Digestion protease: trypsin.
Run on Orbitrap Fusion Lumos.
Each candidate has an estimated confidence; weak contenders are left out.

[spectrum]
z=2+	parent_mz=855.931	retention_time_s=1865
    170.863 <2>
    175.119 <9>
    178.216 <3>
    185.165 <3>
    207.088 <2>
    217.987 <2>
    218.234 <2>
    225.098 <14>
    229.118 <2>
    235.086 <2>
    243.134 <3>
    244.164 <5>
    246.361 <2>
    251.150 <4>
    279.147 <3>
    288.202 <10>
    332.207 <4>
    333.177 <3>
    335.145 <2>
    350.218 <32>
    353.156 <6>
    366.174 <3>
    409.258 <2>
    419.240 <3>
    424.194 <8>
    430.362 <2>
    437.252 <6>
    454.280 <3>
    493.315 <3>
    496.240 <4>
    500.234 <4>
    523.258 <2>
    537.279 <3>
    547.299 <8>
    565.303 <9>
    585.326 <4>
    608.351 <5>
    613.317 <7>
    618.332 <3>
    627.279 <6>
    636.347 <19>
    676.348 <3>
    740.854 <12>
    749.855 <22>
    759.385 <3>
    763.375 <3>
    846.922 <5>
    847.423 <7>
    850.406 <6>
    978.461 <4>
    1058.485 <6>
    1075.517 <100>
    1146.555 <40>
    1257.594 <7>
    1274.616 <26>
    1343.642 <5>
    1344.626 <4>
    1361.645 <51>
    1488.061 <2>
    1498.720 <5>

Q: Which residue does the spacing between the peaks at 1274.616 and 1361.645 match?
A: The difference is 87.029, which corresponds to serine (S), residue mass 87.032.

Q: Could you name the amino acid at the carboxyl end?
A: Residue: arginine (R).

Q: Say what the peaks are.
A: 175.12 is y1, 185.17 is a2, 207.09 is int. HS-H2O, 225.10 is int. HS, 243.13 is int. EI, 251.15 is int. LH, 288.20 is y2, 332.21 is b3-H2O, 335.15 is int. HSQ-H2O, 350.22 is b3, 353.16 is int. HSQ, 409.26 is a4, 419.24 is b4-H2O, 424.19 is int. HSQA, 437.25 is b4, 547.30 is b5-H2O, 565.30 is b5, 608.35 is a6, 618.33 is b6-H2O, 636.35 is b6, 676.35 is y5, 740.85 is y13-H2O^2, 749.86 is y13^2, 763.38 is y6, 846.92 is prec-H2O^2, 847.42 is prec-NH3^2, 850.41 is y7, 978.46 is y8, 1058.49 is y9-NH3, 1075.52 is y9, 1146.56 is y10, 1257.59 is y11-NH3, 1274.62 is y11, 1343.64 is y12-H2O, 1344.63 is y12-NH3, 1361.65 is y12

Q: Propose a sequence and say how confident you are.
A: VLHSQAPQSSMQEIR (prob. 99%)

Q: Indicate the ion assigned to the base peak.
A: The peak at m/z 1075.517 comes from y9, that is, the last 9 residues (PQSSMQEIR), charge 1+.